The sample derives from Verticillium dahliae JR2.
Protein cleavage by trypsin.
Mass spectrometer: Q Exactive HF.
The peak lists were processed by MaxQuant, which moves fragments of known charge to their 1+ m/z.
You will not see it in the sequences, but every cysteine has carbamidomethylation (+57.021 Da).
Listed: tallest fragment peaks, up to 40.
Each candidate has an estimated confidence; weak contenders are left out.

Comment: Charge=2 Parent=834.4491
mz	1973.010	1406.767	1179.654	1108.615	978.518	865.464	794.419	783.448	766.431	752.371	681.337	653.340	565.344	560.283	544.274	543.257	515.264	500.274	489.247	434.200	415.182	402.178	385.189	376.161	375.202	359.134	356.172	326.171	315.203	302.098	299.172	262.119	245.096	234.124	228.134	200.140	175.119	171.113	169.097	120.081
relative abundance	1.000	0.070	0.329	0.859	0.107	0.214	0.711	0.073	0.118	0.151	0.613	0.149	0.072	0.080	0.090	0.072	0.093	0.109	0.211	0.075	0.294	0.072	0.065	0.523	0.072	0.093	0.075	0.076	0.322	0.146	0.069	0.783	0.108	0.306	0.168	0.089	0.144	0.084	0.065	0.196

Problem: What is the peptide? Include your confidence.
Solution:
  NFNLAPEVFAHIPAK, 99%

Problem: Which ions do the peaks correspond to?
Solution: 315.20: y3 +PAK, 565.34: y5 +HI, 783.45: y7 +FA, 1108.62: y10 +PEV, 1179.65: y11 +A, 262.12: b2 +NF, 376.16: b3 +N, 489.25: b4 +L, 560.28: b5 +A, 200.14: y2-H2O, 766.43: y7-NH3, 245.10: b2-NH3, 359.13: b3-NH3, 543.26: b5-NH3, 234.12: a2, 169.10: int(AP), 228.13: int(NL), 299.17: int(NLA), 326.17: int(PEV), 356.17: int(FAH), 375.20: int(FNL), 544.27: int(PEVFA), 681.34: int(PEVFAH), 120.08: imm. F

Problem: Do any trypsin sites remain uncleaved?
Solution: The peptide contains none.

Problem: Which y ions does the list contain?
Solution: y3, y5, y7, y10 and y11.

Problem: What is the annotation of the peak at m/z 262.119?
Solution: Peak m/z 262.119 -> b2: the first 2 residues (NF), charge 1+.

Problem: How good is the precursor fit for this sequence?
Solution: theoretical_mz=834.4488; error=+0.3 ppm.